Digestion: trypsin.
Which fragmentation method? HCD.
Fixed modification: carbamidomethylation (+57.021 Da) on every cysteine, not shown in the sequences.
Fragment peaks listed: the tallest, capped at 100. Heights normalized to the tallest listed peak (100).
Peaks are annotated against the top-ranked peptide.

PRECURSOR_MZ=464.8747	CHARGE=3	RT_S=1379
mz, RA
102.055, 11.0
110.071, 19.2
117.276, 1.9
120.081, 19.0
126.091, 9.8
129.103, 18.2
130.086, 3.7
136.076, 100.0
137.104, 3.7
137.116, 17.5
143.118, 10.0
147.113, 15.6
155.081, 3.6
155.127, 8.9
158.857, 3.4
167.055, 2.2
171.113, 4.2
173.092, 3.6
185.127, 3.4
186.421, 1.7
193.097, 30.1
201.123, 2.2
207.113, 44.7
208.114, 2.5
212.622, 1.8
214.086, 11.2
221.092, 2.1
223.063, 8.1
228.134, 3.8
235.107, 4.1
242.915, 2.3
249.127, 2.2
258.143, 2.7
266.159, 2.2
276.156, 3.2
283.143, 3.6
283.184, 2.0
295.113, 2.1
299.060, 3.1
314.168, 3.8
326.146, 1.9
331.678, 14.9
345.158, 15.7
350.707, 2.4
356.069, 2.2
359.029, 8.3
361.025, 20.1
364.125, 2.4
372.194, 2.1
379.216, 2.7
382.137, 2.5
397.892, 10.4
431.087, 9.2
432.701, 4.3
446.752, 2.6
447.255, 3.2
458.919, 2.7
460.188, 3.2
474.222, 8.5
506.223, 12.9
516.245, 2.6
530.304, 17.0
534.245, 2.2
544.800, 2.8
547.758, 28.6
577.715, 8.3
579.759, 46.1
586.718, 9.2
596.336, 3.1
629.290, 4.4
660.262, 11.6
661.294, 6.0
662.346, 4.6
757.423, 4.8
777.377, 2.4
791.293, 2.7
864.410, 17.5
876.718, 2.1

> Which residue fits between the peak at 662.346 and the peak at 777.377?
It works out to 115.031, which fits aspartate (D) (residue mass 115.027).

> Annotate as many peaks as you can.
102.055 -> imm E | 120.081 -> imm F | 129.103 -> y(1)-H2O | 130.086 -> y(1)-NH3 | 136.076 -> imm Y | 147.113 -> y(1) | 207.113 -> a(2) | 208.114 -> a(2) M+1 | 235.107 -> b(2) | 258.143 -> y(2)-H2O | 276.156 -> y(2) | 295.113 -> int. FM[Oxidation] | 331.678 -> y(5)²⁺ | 432.701 -> y(7)²⁺ | 506.223 -> y(8)²⁺ | 516.245 -> int. TREE | 547.758 -> y(9)-CH4SO²⁺ | 579.759 -> y(9)²⁺ | 629.290 -> y(10)-CH4SO²⁺ | 661.294 -> y(10)²⁺ | 662.346 -> y(5) | 777.377 -> y(6) | 864.410 -> y(7)

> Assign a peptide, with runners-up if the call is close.
AYFM[Oxidation]SDTREEK
Conf.: confident, 99%

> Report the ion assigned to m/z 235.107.
What appears at m/z 235.107 is b(2), namely the first 2 residues (AY), charge 1+.

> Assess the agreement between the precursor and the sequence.
The calculated m/z equals 464.8749; accordingly, the error equals -0.3 ppm.

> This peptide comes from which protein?
Secretogranin-1 (CHGB, P05060), residues 428 to 438.